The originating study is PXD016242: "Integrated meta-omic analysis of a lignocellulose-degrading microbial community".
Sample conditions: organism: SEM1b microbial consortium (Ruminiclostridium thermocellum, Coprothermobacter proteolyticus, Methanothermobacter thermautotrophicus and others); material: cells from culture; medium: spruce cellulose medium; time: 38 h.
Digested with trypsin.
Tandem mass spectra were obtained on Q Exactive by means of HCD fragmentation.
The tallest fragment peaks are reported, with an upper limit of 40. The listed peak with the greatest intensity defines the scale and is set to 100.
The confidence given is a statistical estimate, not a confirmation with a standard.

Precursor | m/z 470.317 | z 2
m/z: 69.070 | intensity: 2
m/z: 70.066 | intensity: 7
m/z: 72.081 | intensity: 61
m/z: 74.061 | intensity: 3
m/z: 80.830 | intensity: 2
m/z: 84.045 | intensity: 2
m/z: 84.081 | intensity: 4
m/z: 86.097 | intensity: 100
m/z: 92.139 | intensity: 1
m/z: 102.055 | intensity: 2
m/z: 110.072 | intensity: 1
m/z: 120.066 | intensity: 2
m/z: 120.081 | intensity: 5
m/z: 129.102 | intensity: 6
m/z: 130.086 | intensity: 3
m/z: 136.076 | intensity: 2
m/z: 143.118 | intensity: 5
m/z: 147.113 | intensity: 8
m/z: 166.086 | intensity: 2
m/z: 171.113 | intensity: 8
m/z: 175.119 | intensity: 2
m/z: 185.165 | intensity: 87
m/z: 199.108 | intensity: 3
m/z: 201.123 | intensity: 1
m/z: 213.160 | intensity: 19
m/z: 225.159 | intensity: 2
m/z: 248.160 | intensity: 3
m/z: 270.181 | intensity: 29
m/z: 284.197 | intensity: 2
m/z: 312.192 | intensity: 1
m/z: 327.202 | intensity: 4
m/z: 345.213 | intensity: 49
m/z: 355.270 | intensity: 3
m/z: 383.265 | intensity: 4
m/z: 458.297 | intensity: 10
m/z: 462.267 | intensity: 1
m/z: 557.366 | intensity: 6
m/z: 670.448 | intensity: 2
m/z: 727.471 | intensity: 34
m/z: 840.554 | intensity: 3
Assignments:
* 147.113 = y1
* 248.160 = y2
* 345.213 = y3
* 458.297 = y4
* 557.366 = y5
* 670.448 = y6
* 727.471 = y7
* 840.554 = y8
* 213.160 = b2
* 270.181 = b3
* 383.265 = b4
* 129.102 = y1-H2O
* 130.086 = y1-NH3
* 327.202 = y3-H2O
* 185.165 = a2
* 355.270 = a4
* 143.118 = internal-IG-CO
* 171.113 = internal-IG
* 199.108 = internal-PT
* 284.197 = internal-IGI
* 312.192 = internal-LPT
* 70.066 = immonium P
* 72.081 = immonium V
* 74.061 = immonium T
* 84.081 = immonium K-NH3
* 86.097 = immonium L/I
First choice: VIGIVLPTK
How sure: 0.99
Also possible: none
Modified residues: none
Intensity explained: 94%
From protein: Periplasmic sugar-binding protein (rbsB, B5Y8T2)
Observed mass: 938.619 Da
Residues the ladder does not order: none